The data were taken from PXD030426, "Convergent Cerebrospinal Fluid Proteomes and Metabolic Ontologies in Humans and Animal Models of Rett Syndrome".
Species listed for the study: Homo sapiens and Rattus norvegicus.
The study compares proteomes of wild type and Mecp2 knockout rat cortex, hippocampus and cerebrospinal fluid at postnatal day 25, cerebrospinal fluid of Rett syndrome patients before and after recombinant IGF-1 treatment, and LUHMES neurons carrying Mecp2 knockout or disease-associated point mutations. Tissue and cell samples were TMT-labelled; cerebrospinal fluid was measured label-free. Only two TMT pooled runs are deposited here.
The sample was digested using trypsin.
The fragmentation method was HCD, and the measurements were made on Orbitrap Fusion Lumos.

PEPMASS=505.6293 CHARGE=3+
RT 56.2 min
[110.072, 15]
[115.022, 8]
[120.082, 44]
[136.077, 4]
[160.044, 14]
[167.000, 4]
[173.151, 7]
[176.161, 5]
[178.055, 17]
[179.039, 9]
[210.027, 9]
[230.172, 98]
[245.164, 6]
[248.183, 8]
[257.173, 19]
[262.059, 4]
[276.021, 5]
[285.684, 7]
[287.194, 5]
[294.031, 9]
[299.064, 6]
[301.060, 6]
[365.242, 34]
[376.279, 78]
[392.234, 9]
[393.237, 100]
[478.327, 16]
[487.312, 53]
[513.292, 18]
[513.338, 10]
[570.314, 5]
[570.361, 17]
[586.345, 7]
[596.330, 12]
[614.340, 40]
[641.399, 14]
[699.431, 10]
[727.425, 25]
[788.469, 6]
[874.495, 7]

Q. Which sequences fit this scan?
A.
1) (+229.16)-GPETLFAGHK(+229.16): confident

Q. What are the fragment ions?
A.
110.072 immonium H
120.082 immonium F
230.172 cleaved tag
257.173 y2^2+
285.684 y3^2+
287.194 b1
376.279 y1
513.292 b3
513.338 y2
570.314 b9^2+
570.361 y3
586.345 a4
596.330 b4-H2O
614.340 b4
641.399 y4
699.431 a5
727.425 b5
788.469 y5
874.495 b6